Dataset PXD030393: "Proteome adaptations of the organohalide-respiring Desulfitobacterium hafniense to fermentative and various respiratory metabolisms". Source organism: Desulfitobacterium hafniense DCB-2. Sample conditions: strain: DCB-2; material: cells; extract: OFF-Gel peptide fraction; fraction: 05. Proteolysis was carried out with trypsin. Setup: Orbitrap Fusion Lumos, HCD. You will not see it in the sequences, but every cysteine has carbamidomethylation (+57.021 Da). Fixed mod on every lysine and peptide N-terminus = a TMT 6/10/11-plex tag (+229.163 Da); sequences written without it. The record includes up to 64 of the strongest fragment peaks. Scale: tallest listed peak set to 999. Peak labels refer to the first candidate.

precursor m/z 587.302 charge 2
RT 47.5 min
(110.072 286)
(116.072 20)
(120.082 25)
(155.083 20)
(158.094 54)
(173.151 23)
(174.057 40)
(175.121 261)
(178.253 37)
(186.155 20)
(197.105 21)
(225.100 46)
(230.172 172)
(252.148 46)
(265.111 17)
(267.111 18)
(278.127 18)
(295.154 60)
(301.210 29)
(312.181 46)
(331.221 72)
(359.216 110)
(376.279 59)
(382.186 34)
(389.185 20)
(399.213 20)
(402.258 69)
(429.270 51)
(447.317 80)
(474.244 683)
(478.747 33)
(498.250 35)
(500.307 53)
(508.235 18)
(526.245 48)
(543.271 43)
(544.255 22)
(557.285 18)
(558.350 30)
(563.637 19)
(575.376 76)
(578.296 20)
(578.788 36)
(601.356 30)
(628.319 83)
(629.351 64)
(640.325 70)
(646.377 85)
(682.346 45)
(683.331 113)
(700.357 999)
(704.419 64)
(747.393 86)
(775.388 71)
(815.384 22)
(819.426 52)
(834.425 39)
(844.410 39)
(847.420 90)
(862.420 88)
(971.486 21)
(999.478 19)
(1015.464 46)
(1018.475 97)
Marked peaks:
- y6, 700.357
- b2, 474.244
- imm H, 110.072
- y1, 175.121
- intact tag, 230.172
- y6-NH3, 683.331
- b1, 359.216
- b6, 862.420
- a5, 747.393
- b4, 628.319
- a1, 331.221
- b5, 775.388
- y2-NH3, 295.154
- y1-NH3, 158.094
- int PGFSH, 526.245
- y2, 312.181
- int SH, 225.100
- y6-H2O, 682.346
- a6, 834.425
- b6-H2O, 844.410
- precursor-NH3++, 578.788
- y3-NH3, 382.186
- imm F, 120.082
- y7, 815.384
- a7, 971.486
- int SH-CO, 197.105
- y3, 399.213
- int PGFS, 389.185
- precursor-H2O++, 578.296
- int PG, 155.083
- b7, 999.478
Peptide: EDPGFSHR
Probability correct: 0.99
Other possibilities: none close
PTMs: only the fixed ones; Formula: C48[13C]4H77N14[15N]O16; Intensity explained: 71%; Backbone bonds with an ion: 6 of 7; Source protein: FAD dependent oxidoreductase (Dhaf_3145, B8G1B5); Position in protein: 648-655; Protein's organism: Desulfitobacterium hafniense; Order not fixed by the main ion series: P3-G4